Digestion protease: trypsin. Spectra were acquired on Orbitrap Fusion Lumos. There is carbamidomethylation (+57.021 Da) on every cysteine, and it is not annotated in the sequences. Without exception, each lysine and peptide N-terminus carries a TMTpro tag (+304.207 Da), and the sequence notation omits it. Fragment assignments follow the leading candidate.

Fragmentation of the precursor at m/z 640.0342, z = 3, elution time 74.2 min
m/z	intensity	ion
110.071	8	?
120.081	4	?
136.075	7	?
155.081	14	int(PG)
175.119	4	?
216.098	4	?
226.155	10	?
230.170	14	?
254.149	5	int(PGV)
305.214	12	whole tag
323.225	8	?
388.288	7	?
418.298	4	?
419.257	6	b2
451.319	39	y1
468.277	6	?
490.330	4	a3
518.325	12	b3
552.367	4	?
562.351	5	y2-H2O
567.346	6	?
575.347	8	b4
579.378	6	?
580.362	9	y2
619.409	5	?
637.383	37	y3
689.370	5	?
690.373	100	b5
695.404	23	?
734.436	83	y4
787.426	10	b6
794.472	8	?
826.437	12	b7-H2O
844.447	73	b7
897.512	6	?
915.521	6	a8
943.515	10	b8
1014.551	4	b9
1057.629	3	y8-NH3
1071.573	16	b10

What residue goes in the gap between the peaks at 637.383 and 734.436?
For a gap of 97.053, the match is proline (P), with residue mass 97.053.

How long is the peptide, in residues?
It contains 15 residues.

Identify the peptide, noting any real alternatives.
GGVGDPGVAGLPGEK 0.99

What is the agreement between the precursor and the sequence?
The calculated m/z is 640.0345, so the error is -0.5 ppm.

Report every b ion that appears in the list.
b2, b3, b4, b5, b6, b7, b8, b9 and b10.

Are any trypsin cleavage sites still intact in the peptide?
Zero missed sites.